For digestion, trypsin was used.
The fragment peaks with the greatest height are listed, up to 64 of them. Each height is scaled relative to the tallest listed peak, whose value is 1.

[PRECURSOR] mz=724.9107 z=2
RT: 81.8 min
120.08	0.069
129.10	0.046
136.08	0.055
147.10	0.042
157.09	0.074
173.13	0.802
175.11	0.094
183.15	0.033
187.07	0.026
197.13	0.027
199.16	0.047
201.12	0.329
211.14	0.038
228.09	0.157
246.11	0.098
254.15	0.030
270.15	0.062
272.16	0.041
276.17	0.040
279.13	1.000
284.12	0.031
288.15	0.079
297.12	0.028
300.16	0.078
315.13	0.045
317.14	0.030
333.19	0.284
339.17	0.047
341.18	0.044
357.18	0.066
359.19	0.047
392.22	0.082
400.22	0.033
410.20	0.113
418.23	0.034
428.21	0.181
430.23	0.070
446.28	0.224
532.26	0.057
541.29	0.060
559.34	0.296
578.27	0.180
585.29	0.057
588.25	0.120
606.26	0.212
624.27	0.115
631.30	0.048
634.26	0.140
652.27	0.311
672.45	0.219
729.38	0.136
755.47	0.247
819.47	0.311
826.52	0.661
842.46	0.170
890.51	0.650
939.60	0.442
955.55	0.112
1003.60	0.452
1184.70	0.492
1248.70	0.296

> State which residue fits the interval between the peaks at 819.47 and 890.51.
The spacing comes out at 71.04. That corresponds to alanine (A), residue mass 71.04.

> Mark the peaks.
y2 +TR 276.17
y3 +G 333.19
y6 +ILL 672.45
y7 +M[Oxidation] 819.47
y8 +A 890.51
y9 +L 1003.60
y12 +SSA 1248.70
b2 +SI 201.12
b3 +S 288.15
y7-CH4SO 755.47
y8-CH4SO 826.52
y9-CH4SO 939.60
y12-CH4SO 1184.70
b3-H2O 270.15
b4-H2O 357.18
b5-H2O 428.21
a2 173.13
int(SSA) 246.11
int(SAL-H2O) 254.15
int(SAL) 272.16
int(ISSA) 359.19

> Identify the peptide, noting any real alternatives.
SISSALAM[Oxidation]ILLGTR [very high]

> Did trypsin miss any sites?
No, none.

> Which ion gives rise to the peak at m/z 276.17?
The identity of the m/z 276.17 peak is y2: the last 2 residues (TR), charge 1+.

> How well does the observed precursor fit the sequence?
Error 0.0 ppm vs. calculated m/z 724.9107.

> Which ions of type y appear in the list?
y2, y3, y6, y7, y8, y9 and y12.